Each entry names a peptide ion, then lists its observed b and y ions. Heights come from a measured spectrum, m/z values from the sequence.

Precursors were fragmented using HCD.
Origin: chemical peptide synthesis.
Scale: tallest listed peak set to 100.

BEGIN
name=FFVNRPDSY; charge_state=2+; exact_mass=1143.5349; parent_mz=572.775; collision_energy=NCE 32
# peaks
mz: 182.081 | height: 8 | ion: y1
mz: 269.113 | height: 3 | ion: y2
mz: 295.144 | height: 23 | ion: b2
mz: 481.193 | height: 7 | ion: y4
mz: 637.294 | height: 5 | ion: y5
mz: 664.357 | height: 3 | ion: b5
mz: 751.337 | height: 44 | ion: y6
mz: 850.405 | height: 100 | ion: y7
mz: 876.436 | height: 5 | ion: b7
mz: 963.468 | height: 2 | ion: b8
mz: 997.474 | height: 23 | ion: y8
END

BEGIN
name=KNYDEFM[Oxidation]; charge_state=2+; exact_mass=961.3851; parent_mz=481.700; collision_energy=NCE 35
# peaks
mz: 166.053 | height: 100 | ion: y1
mz: 243.145 | height: 6 | ion: b2
mz: 313.122 | height: 20 | ion: y2
mz: 406.208 | height: 6 | ion: b3
mz: 521.235 | height: 8 | ion: b4
mz: 650.278 | height: 8 | ion: b5
mz: 797.346 | height: 5 | ion: b6
END

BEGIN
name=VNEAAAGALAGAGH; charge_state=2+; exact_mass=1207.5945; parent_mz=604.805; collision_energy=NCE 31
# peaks
mz: 156.077 | height: 63 | ion: y1
mz: 213.098 | height: 26 | ion: y2
mz: 214.119 | height: 64 | ion: b2
mz: 284.135 | height: 9 | ion: y3
mz: 341.157 | height: 47 | ion: y4
mz: 343.161 | height: 56 | ion: b3
mz: 412.194 | height: 42 | ion: y5
mz: 414.198 | height: 18 | ion: b4
mz: 485.235 | height: 14 | ion: b5
mz: 525.278 | height: 33 | ion: y6
mz: 556.273 | height: 5 | ion: b6
mz: 596.315 | height: 21 | ion: y7
mz: 653.337 | height: 100 | ion: y8
mz: 684.331 | height: 4 | ion: b8
mz: 724.374 | height: 88 | ion: y9
mz: 795.411 | height: 91 | ion: y10
mz: 866.448 | height: 56 | ion: y11
mz: 995.490 | height: 36 | ion: y12
mz: 996.511 | height: 15 | ion: b12
mz: 1109.533 | height: 3 | ion: y13
END

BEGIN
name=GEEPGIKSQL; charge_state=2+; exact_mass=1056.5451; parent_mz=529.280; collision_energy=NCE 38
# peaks
mz: 132.102 | height: 13 | ion: y1
mz: 187.071 | height: 100 | ion: b2
mz: 260.160 | height: 3 | ion: y2
mz: 316.114 | height: 6 | ion: b3
mz: 347.193 | height: 4 | ion: y3
mz: 371.727 | height: 22 | ion: y7²⁺
mz: 470.188 | height: 1 | ion: b5
mz: 475.287 | height: 36 | ion: y4
mz: 583.272 | height: 1 | ion: b6
mz: 588.372 | height: 6 | ion: y5
mz: 645.393 | height: 20 | ion: y6
mz: 742.446 | height: 48 | ion: y7
END

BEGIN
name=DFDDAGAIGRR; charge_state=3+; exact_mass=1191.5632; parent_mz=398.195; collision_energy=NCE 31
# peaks
mz: 175.119 | height: 17 | ion: y1
mz: 251.166 | height: 2 | ion: y4²⁺
mz: 263.103 | height: 6 | ion: b2
mz: 286.685 | height: 3 | ion: y5²⁺
mz: 315.196 | height: 11 | ion: y6²⁺
mz: 350.714 | height: 73 | ion: y7²⁺
mz: 378.130 | height: 1 | ion: b3
mz: 388.242 | height: 5 | ion: y3
mz: 408.228 | height: 54 | ion: y8²⁺
mz: 465.741 | height: 100 | ion: y9²⁺
mz: 501.326 | height: 4 | ion: y4
mz: 539.275 | height: 5 | ion: y10²⁺
mz: 629.384 | height: 4 | ion: y6
mz: 700.421 | height: 1 | ion: y7
END

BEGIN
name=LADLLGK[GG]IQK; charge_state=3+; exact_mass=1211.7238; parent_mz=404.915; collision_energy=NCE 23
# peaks
mz: 147.113 | height: 29 | ion: y1
mz: 185.128 | height: 42 | ion: b2
mz: 275.171 | height: 17 | ion: y2
mz: 300.155 | height: 57 | ion: b3
mz: 315.700 | height: 7 | ion: y4²⁺
mz: 344.211 | height: 20 | ion: y5²⁺
mz: 388.255 | height: 22 | ion: y3
mz: 400.753 | height: 31 | ion: y6²⁺
mz: 413.239 | height: 49 | ion: b4
mz: 457.295 | height: 21 | ion: y7²⁺
mz: 514.809 | height: 51 | ion: y8²⁺
mz: 526.324 | height: 12 | ion: b5
mz: 550.327 | height: 72 | ion: y9²⁺
mz: 630.393 | height: 15 | ion: y4
mz: 687.415 | height: 100 | ion: y5
mz: 800.499 | height: 38 | ion: y6
mz: 825.483 | height: 9 | ion: b7
mz: 913.583 | height: 6 | ion: y7
END

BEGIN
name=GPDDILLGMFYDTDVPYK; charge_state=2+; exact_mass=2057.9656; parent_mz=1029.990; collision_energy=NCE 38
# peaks
mz: 147.113 | height: 16 | ion: y1
mz: 155.081 | height: 11 | ion: b2
mz: 270.108 | height: 32 | ion: b3
mz: 310.176 | height: 25 | ion: y2
mz: 385.135 | height: 73 | ion: b4
mz: 407.229 | height: 100 | ion: y3
mz: 498.219 | height: 23 | ion: b5
mz: 506.297 | height: 24 | ion: y4
mz: 611.304 | height: 7 | ion: b6
mz: 621.324 | height: 5 | ion: y5
mz: 722.372 | height: 10 | ion: y6
mz: 837.399 | height: 5 | ion: y7
mz: 1000.462 | height: 4 | ion: y8
mz: 1147.531 | height: 3 | ion: y9
mz: 1335.593 | height: 7 | ion: y11
mz: 1448.677 | height: 3 | ion: y12
END

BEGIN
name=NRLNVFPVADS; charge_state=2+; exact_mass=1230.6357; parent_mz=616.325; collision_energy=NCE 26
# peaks
mz: 106.050 | height: 12 | ion: y1
mz: 221.077 | height: 39 | ion: y2
mz: 271.151 | height: 2 | ion: b2
mz: 292.114 | height: 9 | ion: y3
mz: 299.177 | height: 2 | ion: b5²⁺
mz: 372.711 | height: 15 | ion: b6²⁺
mz: 391.182 | height: 2 | ion: y4
mz: 421.238 | height: 32 | ion: b7²⁺
mz: 470.772 | height: 12 | ion: b8²⁺
mz: 488.235 | height: 48 | ion: y5
mz: 498.278 | height: 4 | ion: b4
mz: 506.290 | height: 10 | ion: b9²⁺
mz: 563.804 | height: 4 | ion: b10²⁺
mz: 597.347 | height: 29 | ion: b5
mz: 635.304 | height: 13 | ion: y6
mz: 744.415 | height: 100 | ion: b6
mz: 940.536 | height: 32 | ion: b8
mz: 1011.573 | height: 24 | ion: b9
mz: 1126.600 | height: 1 | ion: b10
END

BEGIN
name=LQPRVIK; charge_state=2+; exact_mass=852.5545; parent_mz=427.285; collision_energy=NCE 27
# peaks
mz: 147.113 | height: 6 | ion: y1
mz: 242.150 | height: 27 | ion: b2
mz: 260.197 | height: 1 | ion: y2
mz: 306.713 | height: 5 | ion: y5²⁺
mz: 370.742 | height: 4 | ion: y6²⁺
mz: 612.419 | height: 100 | ion: y5
mz: 707.456 | height: 8 | ion: b6
mz: 740.478 | height: 3 | ion: y6
END

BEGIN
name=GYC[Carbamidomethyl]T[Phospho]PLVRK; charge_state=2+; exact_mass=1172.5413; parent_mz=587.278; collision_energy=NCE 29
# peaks
mz: 147.113 | height: 5 | ion: y1
mz: 221.092 | height: 21 | ion: b2
mz: 303.214 | height: 17 | ion: y2
mz: 306.713 | height: 2 | ion: y5²⁺
mz: 381.123 | height: 11 | ion: b3
mz: 402.282 | height: 8 | ion: y3
mz: 477.236 | height: 24 | ion: y7²⁺
mz: 515.366 | height: 4 | ion: y4
mz: 558.767 | height: 10 | ion: y8²⁺
mz: 612.419 | height: 100 | ion: y5
mz: 793.433 | height: 5 | ion: y6
mz: 953.464 | height: 12 | ion: y7
mz: 1027.443 | height: 4 | ion: b8
END

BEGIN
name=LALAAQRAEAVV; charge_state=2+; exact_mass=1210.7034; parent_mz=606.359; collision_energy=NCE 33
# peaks
mz: 118.086 | height: 16 | ion: y1
mz: 185.128 | height: 99 | ion: b2
mz: 217.155 | height: 29 | ion: y2
mz: 288.192 | height: 2 | ion: y3
mz: 298.213 | height: 41 | ion: b3
mz: 362.727 | height: 3 | ion: b7²⁺
mz: 369.250 | height: 14 | ion: b4
mz: 398.245 | height: 5 | ion: b8²⁺
mz: 440.287 | height: 4 | ion: b5
mz: 462.767 | height: 25 | ion: b9²⁺
mz: 498.285 | height: 14 | ion: b10²⁺
mz: 644.373 | height: 11 | ion: y6
mz: 724.446 | height: 7 | ion: b7
mz: 772.431 | height: 24 | ion: y7
mz: 795.484 | height: 6 | ion: b8
mz: 843.468 | height: 62 | ion: y8
mz: 914.505 | height: 76 | ion: y9
mz: 924.526 | height: 42 | ion: b9
mz: 995.563 | height: 100 | ion: b10
mz: 1027.589 | height: 39 | ion: y10
mz: 1094.632 | height: 17 | ion: b11
mz: 1098.627 | height: 13 | ion: y11
END